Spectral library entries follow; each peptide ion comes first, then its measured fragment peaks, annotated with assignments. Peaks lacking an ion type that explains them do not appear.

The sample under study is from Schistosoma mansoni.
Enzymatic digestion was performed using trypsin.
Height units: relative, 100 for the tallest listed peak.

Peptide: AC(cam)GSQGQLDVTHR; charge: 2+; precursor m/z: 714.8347
101.071	16	Q immonium
110.071	58	H immonium
158.092	17	y1-NH3
175.119	100	y1
232.075	29	b2
312.176	18	y2
413.224	25	y3
512.294	50	y4
627.322	33	y5
740.399	28	y6
925.481	85	y8
1036.523	14	y9-NH3
1197.597	47	y11
Certainty: firm, 99%

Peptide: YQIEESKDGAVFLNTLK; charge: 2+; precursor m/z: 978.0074
136.073	58	Y immonium
147.113	15	y1
243.134	6	int IE
260.197	9	y2
275.102	18	b2-NH3
292.129	100	b2
311.172	4	int LNT-H2O
329.182	4	int LNT
361.244	11	y3
405.213	16	b3
475.288	15	y4
534.257	4	b4
588.372	14	y5
663.300	5	b5
735.438	25	y6
832.445	3	y15(2+)
834.508	9	y7
962.565	38	y9
993.451	4	b8
1077.596	34	y10
1205.686	16	y11
1220.574	5	b11
1292.721	35	y12
1421.755	22	y13
1533.782	4	y14-NH3
1550.811	38	y14
1663.880	28	y15
Certainty: firm, 99%

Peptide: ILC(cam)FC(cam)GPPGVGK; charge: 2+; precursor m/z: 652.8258
120.081	33	F immonium
129.102	76	y1-H2O
130.086	34	y1-NH3
133.043	60	C(cam) immonium
147.113	73	y1
199.181	89	a2
204.134	33	y2
227.176	32	b2
554.329	86	y6
611.352	100	y7
771.382	94	y8
918.451	52	y9
1078.478	46	y10
Certainty: firm, 99%

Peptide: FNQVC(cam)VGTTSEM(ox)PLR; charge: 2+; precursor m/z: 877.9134
175.119	12	y1
262.119	9	b2
373.154	5	b3-NH3
385.257	10	y3
390.177	25	b3
468.291	8	y4-CH4SO
489.247	10	b4
886.466	6	y8-CH4SO
943.484	81	y9-CH4SO
950.464	8	y8
1042.553	35	y10-CH4SO
1106.551	9	y10
1202.583	100	y11-CH4SO
1266.580	32	y11
Certainty: firm, 99%

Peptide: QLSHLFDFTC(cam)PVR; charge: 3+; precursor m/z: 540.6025
120.081	100	F immonium
133.043	12	C(cam) immonium
169.134	7	int PV-CO
175.119	45	y1
197.103	5	int SH-CO
197.129	14	int PV
214.155	7	a2
225.098	8	int SH
235.108	7	int FD-CO
251.151	8	int HL
263.103	6	int FD
338.183	7	int LSH
354.214	12	y3-NH3
371.240	69	y3
448.230	20	b4-H2O
449.214	35	b4-NH3
531.271	52	y4
562.299	21	b5-NH3
632.318	45	y5
709.366	8	b6-NH3
779.387	19	y6
823.405	13	b7-H2O
824.396	45	b7-NH3
894.415	30	y7
1041.479	25	y8
Certainty: firm, 99%